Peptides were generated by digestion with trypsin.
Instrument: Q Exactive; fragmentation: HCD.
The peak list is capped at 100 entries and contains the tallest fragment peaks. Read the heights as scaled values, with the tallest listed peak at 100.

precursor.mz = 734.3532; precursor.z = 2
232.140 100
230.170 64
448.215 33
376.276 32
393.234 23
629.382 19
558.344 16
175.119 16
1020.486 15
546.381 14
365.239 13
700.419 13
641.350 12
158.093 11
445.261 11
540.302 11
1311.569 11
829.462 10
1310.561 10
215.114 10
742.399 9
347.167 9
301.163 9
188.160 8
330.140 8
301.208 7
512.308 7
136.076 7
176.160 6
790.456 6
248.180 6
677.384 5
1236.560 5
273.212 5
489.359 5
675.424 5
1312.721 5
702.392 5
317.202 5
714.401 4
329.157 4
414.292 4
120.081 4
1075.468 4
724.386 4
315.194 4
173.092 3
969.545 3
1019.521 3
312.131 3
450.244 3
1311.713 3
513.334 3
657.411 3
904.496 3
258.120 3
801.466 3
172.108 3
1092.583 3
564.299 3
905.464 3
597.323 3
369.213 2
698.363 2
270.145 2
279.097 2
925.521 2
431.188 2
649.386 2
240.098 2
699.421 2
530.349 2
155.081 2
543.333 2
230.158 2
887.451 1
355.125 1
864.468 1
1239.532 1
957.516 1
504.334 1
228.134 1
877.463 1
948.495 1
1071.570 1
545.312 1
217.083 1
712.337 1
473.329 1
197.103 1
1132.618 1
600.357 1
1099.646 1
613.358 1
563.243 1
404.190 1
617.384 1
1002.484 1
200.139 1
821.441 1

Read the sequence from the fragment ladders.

Precursor (2+) at m/z 734.3532: neutral mass 1466.692 Da.

The y ions, taken from the C-terminus, build up from water plus a proton (19.018):
y1 175.119: +156.101 = R
y2 232.140: +57.021 = G
y3 347.167: +115.027 = a gap consistent with D
y4 448.215: +101.048 = T
y5 563.243: +115.028 = D
y(n) 1075.468: +512.225 = unidentified residues
MH+ minus the last y ion: 392.23 = Y with the terminal +229.16

b series, read from the N-terminus, beginning at a proton (1.007):
b1 393.234: +392.227 = Y with the terminal +229.16
b2 540.302: +147.068 = F
b3 641.350: +101.048 = T
b4 742.399: +101.049 = T
b5 905.464: +163.065 = Y
b6 1020.486: +115.022 = D
b8 1236.560: +216.074 = a gap that could be D + T, or E + S
Last b ion to MH+ minus water: 213.13 = a gap that could be G + R, or N + V

Combined: (tmt)-YFTTYDT[115.027 Da]GR. These steps give only the mass of each gap.

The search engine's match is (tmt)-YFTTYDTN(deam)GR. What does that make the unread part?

115.027 = N(deam) (calculated 115.027)
Its calculated mass is 1466.688 Da, and the precursor gives 1466.692.

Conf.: almost certain
Assigned peaks:
120.081: F immonium
136.076: Y immonium
158.093: y1-NH3+
175.119: y1+
215.114: y2-NH3+
217.083: internal DT
230.170: intact tag
232.140: y2+
279.097: internal YD
329.157: y3-H2O+
330.140: y3-NH3+
347.167: y3+
365.239: a1+
393.234: b1+
431.188: y4-NH3+
448.215: y4+
512.308: a2+
540.302: b2+
563.243: y5+
613.358: a3+
641.350: b3+
714.401: a4+
724.386: b4-H2O+
742.399: b4+
877.463: a5+
887.451: b5-H2O+
905.464: b5+
1002.484: b6-H2O+
1020.486: b6+
1075.468: y9+
1236.560: b8+